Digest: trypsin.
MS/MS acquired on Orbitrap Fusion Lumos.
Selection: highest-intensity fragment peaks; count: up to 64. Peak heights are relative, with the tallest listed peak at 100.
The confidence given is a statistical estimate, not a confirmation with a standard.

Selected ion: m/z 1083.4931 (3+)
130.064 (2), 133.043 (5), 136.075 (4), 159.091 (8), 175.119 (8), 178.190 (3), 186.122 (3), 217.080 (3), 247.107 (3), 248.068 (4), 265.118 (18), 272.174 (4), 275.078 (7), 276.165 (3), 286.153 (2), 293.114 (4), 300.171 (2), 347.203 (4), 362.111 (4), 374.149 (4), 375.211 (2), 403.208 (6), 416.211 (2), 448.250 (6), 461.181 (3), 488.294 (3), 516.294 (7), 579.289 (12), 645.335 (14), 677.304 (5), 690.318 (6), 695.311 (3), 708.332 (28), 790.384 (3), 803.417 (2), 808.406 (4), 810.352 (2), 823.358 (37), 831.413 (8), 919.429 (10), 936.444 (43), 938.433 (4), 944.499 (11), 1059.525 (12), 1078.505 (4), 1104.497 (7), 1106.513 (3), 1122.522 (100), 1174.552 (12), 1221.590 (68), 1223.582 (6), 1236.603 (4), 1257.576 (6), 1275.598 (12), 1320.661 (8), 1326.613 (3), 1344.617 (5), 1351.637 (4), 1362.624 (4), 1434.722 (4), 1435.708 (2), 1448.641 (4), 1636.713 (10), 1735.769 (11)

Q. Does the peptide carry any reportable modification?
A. Yes, modified as follows: carbamidomethylation on C15.

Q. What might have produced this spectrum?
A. EYPPAHIEWLDDTSC[+57.0215]NVVWLDEMTATR
P(correct): 99%

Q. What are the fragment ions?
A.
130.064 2 ?
133.043 5 Imm-C(cam)
136.075 4 Imm-Y
159.091 8 Imm-W
175.119 8 y_1
178.190 3 ?
186.122 3 ?
217.080 3 internal DT
247.107 3 ?
248.068 4 internal SC[+57.0215]
265.118 18 a_2
272.174 4 internal WL-CO
275.078 7 ?
276.165 3 y_2
286.153 2 internal VW
293.114 4 b_2
300.171 2 internal WL
347.203 4 y_3
362.111 4 internal SC[+57.0215]N
374.149 4 internal C[+57.0215]NV
375.211 2 ?
403.208 6 internal PPAH
416.211 2 ?
448.250 6 y_4
461.181 3 internal SC[+57.0215]NV
488.294 3 ?
516.294 7 internal PPAHI
579.289 12 y_5
645.335 14 internal PPAHIE
677.304 5 b_6-H2O
690.318 6 y_6-H2O
695.311 3 b_6
708.332 28 y_6
790.384 3 b_7-H2O
803.417 2 ?
808.406 4 b_7
810.352 2 ?
823.358 37 y_7
831.413 8 ?
919.429 10 b_8-H2O
936.444 43 y_8
938.433 4 ?
944.499 11 ?
1059.525 12 ?
1078.505 4 ?
1104.497 7 y_9-H2O
1106.513 3 ?
1122.522 100 y_9
1174.552 12 ?
1221.590 68 y_10
1223.582 6 ?
1236.603 4 b_10
1257.576 6 ?
1275.598 12 ?
1320.661 8 y_11
1326.613 3 ?
1344.617 5 ?
1351.637 4 b_11
1362.624 4 ?
1434.722 4 ?
1435.708 2 ?
1448.641 4 b_12-H2O
1636.713 10 b_14-H2O
1735.769 11 ?

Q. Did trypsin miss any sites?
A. None present.

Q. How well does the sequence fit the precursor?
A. Error -0.5 ppm vs. calculated m/z 1083.4936.

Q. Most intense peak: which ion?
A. What appears at m/z 1122.522 is y_9, namely the last 9 residues (WLDEMTATR), charge 1+.